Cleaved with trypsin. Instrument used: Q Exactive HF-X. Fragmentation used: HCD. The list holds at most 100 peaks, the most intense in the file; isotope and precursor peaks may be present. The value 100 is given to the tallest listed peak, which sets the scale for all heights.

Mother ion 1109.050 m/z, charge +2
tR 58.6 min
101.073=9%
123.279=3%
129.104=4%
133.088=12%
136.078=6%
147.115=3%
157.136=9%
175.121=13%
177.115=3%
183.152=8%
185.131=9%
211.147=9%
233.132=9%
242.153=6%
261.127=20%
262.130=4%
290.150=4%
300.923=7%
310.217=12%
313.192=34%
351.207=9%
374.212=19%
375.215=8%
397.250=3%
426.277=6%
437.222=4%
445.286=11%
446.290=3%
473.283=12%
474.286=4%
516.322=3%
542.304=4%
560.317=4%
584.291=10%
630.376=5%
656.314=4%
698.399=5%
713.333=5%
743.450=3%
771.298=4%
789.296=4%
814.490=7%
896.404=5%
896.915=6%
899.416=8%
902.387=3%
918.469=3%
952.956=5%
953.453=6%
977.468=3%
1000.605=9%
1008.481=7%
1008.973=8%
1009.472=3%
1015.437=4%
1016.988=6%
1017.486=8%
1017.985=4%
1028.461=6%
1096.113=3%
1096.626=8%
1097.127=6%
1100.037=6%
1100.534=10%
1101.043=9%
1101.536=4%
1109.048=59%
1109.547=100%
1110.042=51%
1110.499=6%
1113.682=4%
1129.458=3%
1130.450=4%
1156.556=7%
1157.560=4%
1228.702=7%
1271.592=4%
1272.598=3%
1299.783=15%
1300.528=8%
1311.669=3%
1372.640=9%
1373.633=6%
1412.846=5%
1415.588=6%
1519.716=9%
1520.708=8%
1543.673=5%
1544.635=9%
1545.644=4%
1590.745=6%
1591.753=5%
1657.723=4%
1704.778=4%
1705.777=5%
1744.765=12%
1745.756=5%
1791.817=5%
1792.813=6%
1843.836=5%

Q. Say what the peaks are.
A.
| m/z | ion |
|---|---|
| 175.121 | y1 |
| 290.150 | y2 |
| 437.222 | y3 |
| 584.291 | y4 |
| 713.333 | y5 |
| 899.416 | y6 |
| 1028.461 | y7 |
| 1156.556 | y8 |
| 1271.592 | y9 |
| 1372.640 | y10 |
| 1519.716 | y11 |
| 1590.745 | y12 |
| 1704.778 | y13 |
| 1791.817 | y14 |
| 896.404 | y14 2+ |
| 952.956 | y15 2+ |
| 1016.988 | y16 2+ |
| 185.131 | b2 |
| 313.192 | b3 |
| 426.277 | b4 |
| 698.399 | b7 |
| 1008.481 | y16-NH3 2+ |
| 157.136 | a2 |
| 1100.037 | precursor-H2O 2+ |
| 1100.534 | precursor-NH3 2+ |
| 1109.048 | precursor 2+ |
| 101.073 | immonium Q |
| 953.453 | y15 2+ iso1 |
| 1017.486 | y16 2+ iso1 |
| 1017.985 | y16 2+ iso2 |
| 1101.043 | precursor-NH3 2+ iso1 |
| 1101.536 | precursor-NH3 2+ iso2 |
| 1109.547 | precursor 2+ iso1 |
| 1110.042 | precursor 2+ iso2 |
| 1157.560 | y8 iso1 |
| 1272.598 | y9 iso1 |
| 1373.633 | y10 iso1 |
| 1520.708 | y11 iso1 |
| 1591.753 | y12 iso1 |
| 1705.777 | y13 iso1 |
| 1792.813 | y14 iso1 |

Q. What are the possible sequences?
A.
* AIQLSNAFTDKEWEFFDR [99%]

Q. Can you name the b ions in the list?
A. b2, b3, b4 and b7.